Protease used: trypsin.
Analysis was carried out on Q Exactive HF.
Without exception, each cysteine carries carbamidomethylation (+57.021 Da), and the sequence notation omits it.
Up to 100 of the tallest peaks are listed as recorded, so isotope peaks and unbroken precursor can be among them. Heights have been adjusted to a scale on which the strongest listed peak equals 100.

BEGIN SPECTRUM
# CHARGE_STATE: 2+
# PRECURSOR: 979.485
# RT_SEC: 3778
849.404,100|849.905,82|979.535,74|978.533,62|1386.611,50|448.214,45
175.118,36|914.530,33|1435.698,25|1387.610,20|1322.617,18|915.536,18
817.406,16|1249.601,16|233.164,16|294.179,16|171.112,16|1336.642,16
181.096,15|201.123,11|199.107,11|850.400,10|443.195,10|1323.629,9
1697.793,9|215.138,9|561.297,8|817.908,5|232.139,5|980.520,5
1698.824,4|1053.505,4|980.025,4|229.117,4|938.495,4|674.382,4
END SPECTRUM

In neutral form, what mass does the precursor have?
It is 1956.955 Da, since (m/z − 1.00728) × 2 gives that value.

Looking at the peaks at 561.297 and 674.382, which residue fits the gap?
The step is 113.085; leucine or isoleucine (L/I) has residue mass 113.084 and matches it.

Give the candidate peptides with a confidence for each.
FLPTLGEM[Oxidation]DTYLISEGR (firm)

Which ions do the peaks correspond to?
int(LG) 171.112
y1 175.118
int(PT-H2O) 181.096
int(PT) 199.107
int(IS) 201.123
int(TL) 215.138
y2 232.139
a2 233.164
y4 448.214
y5 561.297
y6 674.382
y15-CH4SO 2+ 817.406
y15-CH4SO 2+ isotope 817.908
y15 2+ 849.404
y15 2+ isotope 849.905
y15 2+ 2nd isotope 850.400
y8 938.495
y9 1053.505
y12-CH4SO 1322.617
y12-CH4SO isotope 1323.629
y12 1386.611
y12 isotope 1387.610
y13-CH4SO 1435.698
y15 1697.793

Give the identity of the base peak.
The signal at m/z 849.404 corresponds to y15 2+, namely the last 15 residues (PTLGEMDTYLISEGR), charge 2+.

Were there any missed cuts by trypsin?
Missed sites: 0.

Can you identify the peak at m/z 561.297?
Peak m/z 561.297 -> y5: the last 5 residues (ISEGR), charge 1+.

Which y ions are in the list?
y1, y2, y4, y5, y6, y8, y9, y12 and y15.